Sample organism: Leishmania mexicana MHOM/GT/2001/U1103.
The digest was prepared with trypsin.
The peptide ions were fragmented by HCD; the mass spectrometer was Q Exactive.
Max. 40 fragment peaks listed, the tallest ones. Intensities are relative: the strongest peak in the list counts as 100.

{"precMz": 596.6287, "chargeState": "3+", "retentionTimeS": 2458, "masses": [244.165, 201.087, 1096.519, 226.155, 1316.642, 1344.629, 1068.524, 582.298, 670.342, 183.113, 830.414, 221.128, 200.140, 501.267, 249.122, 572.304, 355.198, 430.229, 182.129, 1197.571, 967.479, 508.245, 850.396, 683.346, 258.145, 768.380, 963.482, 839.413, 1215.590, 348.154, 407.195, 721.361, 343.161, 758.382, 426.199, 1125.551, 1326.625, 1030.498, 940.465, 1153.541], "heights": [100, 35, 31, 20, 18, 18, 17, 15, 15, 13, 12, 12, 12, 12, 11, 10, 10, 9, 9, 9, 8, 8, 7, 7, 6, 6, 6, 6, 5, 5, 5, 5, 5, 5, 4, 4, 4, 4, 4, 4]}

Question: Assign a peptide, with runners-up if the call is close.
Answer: {"AEFTPVRNDWAAGEPK": 0.99}

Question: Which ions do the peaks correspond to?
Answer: 201.087 = b2+, 221.128 = int. FT-CO, 226.155 = y2-H2O+, 244.165 = y2+, 249.122 = int. FT, 348.154 = b3+, 355.198 = y3-H2O+, 430.229 = y4+, 501.267 = y5+, 572.304 = y6+, 582.298 = int. PVRND, 670.342 = y12++, 758.382 = y7+, 768.380 = int. PVRNDW, 1030.498 = b9+, 1125.551 = y10-H2O+
Looks chimeric with: QVLDNLTMEK, 2+, precursor 595.81. Ions: 407.195 = y3+, 508.245 = y4+, 850.396 = y7+, 963.482 = y8+